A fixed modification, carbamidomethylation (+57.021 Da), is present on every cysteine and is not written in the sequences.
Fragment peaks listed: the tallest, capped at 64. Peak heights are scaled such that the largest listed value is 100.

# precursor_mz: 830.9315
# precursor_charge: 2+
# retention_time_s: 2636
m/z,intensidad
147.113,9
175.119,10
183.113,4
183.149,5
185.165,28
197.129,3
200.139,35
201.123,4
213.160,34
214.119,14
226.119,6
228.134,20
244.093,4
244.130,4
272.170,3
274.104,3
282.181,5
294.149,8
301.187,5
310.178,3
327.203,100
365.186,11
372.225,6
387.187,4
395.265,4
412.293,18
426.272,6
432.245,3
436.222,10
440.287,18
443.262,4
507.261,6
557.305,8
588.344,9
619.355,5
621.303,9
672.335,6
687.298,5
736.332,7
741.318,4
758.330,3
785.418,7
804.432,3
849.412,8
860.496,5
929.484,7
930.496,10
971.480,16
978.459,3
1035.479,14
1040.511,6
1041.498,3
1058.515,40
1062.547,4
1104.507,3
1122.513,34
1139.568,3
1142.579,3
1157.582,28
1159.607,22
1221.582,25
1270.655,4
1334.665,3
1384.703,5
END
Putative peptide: IVNIVSGELN[Deamidated]NAAAM[Oxidation]K - highly likely, 95%
Modifications: deamidation on N10 and oxidation on M15
Elemental formula: C70H121N19O25S
Calculated monoisotopic mass: 1659.8502 Da
Mass error: -1.0 ppm
Share of listed intensity explained: 80%
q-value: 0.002
Order not fixed by the main ion series: I1-V2
Peak labels: 147.113: y1+ | 185.165: a2+ | 200.139: int(NI-CO) | 213.160: b2+ | 214.119: int(VN) | 226.119: int(VSG-H2O) | 228.134: int(NI) | 244.130: int(VSG) | 274.104: int(SGE) | 294.149: y2+ | 301.187: y3-CH4SO+ | 310.178: b3-NH3+ | 327.203: b3+ | 365.186: y3+ | 372.225: y4-CH4SO+ | 387.187: int(SGEL) | 412.293: a4+ | 426.272: int(VNIV) | 436.222: y4+ | 440.287: b4+ | 443.262: y5-CH4SO+ | 507.261: y5+ | 557.305: y6-CH4SO+ | 621.303: y6+ | 672.335: y7-CH4SO+ | 736.332: y7+ | 785.418: y8-CH4SO+ | 849.412: y8+ | 971.480: y10-CH4SO+ | 978.459: y9+ | 1035.479: y10+ | 1058.515: y11-CH4SO+ | 1104.507: y11-H2O+ | 1122.513: y11+ | 1157.582: y12-CH4SO+ | 1221.582: y12+ | 1334.665: y13+ | 1384.703: y14-CH4SO+

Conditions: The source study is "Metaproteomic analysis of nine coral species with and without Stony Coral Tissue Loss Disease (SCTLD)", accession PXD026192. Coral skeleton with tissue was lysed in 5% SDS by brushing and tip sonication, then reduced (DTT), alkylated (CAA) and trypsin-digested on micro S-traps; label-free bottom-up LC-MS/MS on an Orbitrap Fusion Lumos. Experimental condition: organism: Meandrina meandrites; material: coral nubbin (tissue with skeleton). Enzyme: trypsin. Spectrometer: Orbitrap Fusion Lumos.